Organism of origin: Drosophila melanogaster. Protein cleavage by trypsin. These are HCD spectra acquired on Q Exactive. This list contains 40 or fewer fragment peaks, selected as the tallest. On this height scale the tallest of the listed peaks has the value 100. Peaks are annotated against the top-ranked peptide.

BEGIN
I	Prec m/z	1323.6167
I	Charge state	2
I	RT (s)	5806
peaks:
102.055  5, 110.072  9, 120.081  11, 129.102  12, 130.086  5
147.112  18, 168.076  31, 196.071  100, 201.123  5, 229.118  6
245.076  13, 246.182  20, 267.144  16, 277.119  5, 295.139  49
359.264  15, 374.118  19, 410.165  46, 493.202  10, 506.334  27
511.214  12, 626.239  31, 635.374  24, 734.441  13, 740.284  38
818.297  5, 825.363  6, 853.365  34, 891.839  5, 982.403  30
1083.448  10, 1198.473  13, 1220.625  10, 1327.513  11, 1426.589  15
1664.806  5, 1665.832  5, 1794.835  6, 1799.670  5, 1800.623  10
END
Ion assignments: no ion series assigned
Rank 1: no confident match